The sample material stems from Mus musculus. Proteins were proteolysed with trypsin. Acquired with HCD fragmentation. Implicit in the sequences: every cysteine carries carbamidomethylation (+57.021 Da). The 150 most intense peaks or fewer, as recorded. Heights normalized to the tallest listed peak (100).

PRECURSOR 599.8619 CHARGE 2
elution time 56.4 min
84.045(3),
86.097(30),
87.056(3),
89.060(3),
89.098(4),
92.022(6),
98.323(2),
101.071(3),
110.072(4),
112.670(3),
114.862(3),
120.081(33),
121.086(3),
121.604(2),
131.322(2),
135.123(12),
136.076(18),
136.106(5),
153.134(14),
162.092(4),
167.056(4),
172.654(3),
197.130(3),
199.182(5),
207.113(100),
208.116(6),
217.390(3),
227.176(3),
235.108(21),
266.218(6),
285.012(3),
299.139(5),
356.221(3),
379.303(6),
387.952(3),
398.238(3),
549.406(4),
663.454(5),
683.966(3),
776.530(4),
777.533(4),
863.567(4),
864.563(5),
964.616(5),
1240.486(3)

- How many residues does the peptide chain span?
  Its length is 11 residues.

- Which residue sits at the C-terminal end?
  K, lysine.

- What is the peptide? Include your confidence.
  SFTSLNGLLLK(+6), probability 99%

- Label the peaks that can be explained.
  153.134 is y1; 266.218 is y2; 379.303 is y3; 549.406 is y5; 663.454 is y6; 776.530 is y7; 863.567 is y8; 964.616 is y9; 235.108 is b2; 135.123 is y1-18; 136.106 is y1-17; 207.113 is a2; 199.182 is LL-28 internal; 227.176 is LL internal; 398.238 is LNGL internal; 86.097 is L/I immonium; 87.056 is N immonium; 120.081 is F immonium; 121.086 is F immonium isotope; 208.116 is a2 isotope; 777.533 is y7 isotope

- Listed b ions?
  b2.

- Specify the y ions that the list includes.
  y1, y2, y3, y5, y6, y7, y8 and y9.